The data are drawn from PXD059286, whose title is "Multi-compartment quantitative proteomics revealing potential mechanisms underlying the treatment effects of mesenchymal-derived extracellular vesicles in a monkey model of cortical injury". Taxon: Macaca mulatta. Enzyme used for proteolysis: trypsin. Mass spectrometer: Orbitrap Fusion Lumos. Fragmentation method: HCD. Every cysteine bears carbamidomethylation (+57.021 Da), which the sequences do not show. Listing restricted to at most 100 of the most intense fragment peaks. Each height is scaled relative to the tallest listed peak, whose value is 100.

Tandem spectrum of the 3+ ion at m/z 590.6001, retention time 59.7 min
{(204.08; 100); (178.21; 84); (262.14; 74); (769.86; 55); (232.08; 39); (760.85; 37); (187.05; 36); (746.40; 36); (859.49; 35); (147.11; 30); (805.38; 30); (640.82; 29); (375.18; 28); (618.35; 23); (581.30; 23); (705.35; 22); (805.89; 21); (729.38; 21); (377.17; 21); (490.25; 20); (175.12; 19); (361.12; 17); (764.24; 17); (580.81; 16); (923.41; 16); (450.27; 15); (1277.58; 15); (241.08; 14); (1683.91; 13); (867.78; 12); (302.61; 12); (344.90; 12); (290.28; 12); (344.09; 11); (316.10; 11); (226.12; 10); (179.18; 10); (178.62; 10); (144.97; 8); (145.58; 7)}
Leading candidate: CAEENCFIQKLDDK
Confidence in the match: firm, 99%
Modified residues: only the fixed ones | Molecular formula: C73H116N20O27S2 | Calculated mass: 1768.7760 Da | Error: +1.4 ppm | Intensity explained: 57% | Cleavages seen: 12 of 13 | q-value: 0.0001 | Precursor neutral mass: 1768.778 Da | Order not fixed by the main ion series: N5-C6
Peak assignments: y1 = 147.11; y2 = 262.14; y3 = 377.17; y4 = 490.25; y5 = 618.35; y6 = 746.40; y7 = 859.49; y10^2 = 640.82; y12^2 = 769.86; y13^2 = 805.38; b2 = 232.08; b3 = 361.12; b6 = 764.24; y6-NH3 = 729.38; y12-H2O^2 = 760.85; a2 = 204.08